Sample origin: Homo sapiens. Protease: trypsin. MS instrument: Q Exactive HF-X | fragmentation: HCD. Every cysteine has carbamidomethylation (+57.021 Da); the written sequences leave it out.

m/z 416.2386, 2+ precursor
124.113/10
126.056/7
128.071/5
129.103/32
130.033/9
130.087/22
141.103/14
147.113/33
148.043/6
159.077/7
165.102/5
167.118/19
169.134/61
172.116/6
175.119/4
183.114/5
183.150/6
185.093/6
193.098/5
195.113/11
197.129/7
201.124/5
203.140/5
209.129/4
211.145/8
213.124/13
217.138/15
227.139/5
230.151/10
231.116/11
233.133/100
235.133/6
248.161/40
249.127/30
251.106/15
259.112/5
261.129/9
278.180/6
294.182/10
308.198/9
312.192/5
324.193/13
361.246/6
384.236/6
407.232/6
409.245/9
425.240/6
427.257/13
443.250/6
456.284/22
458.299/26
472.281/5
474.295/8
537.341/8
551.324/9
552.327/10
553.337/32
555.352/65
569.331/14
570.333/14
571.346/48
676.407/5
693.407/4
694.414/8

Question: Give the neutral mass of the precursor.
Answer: It is 830.463 Da, since (m/z − 1.00728) × 2 gives that value.

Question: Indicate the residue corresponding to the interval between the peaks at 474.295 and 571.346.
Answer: The separation is 97.051, consistent with proline (P) at residue mass 97.053.

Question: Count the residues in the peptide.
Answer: 7 amino acid residues.

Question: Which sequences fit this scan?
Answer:
#1 M(ox)LPDVLK: 98%

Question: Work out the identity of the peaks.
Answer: 129.103 is y1-H2O; 130.087 is y1-NH3; 147.113 is y1; 197.129 is b2-CH4SO; 233.133 is a2; 261.129 is b2; 294.182 is b3-CH4SO; 384.236 is precursor-CH4SO++; 407.232 is precursor-H2O++; 425.240 is int. LPDV; 456.284 is y4-H2O; 474.295 is y4; 553.337 is y5-H2O; 571.346 is y5